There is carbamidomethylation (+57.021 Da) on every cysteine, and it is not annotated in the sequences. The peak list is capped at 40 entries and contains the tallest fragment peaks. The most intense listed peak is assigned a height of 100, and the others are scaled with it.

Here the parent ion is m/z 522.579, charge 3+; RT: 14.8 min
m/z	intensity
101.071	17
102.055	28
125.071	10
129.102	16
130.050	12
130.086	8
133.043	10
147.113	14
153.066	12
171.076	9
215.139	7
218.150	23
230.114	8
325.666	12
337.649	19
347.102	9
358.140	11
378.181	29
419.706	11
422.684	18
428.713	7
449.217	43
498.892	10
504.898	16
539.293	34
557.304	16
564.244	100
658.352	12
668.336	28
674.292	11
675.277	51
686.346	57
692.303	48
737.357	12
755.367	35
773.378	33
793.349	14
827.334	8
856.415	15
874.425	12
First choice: ELRGTESTQDACAK
Estimated probability: 99%
Other possibilities: none
Backbone bonds with an ion: 9 of 13
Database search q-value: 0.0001
Protein's organism: Homo sapiens
Neutral mass: 1564.715 Da
What each peak is: immonium Q (101.071), a1+ (102.055), y1-H2O+ (129.102), y1-NH3+ (130.086), immonium C(cam) (133.043), y1+ (147.113), a2+ (215.139), y2+ (218.150), TQ internal (230.114), y6-H2O++ (337.649), DAC internal (347.102), y3+ (378.181), b8-H2O++ (428.713), y4+ (449.217), b5-H2O+ (539.293), b5+ (557.304), y5+ (564.244), a6+ (658.352), b6-H2O+ (668.336), y6-H2O+ (674.292), y6-NH3+ (675.277), b6+ (686.346), y6+ (692.303), b7-H2O+ (755.367), b7+ (773.378), y7+ (793.349), b8-H2O+ (856.415), b8+ (874.425)

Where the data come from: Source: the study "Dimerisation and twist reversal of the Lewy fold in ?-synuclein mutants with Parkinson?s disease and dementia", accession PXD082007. Organism: Homo sapiens. Sample details: material: brain; extract: sarkosyl-insoluble fraction; method: label-free LC-MS/MS, Q Exactive Plus. Enzymatic digestion was performed using trypsin. The data were collected using HCD fragmentation.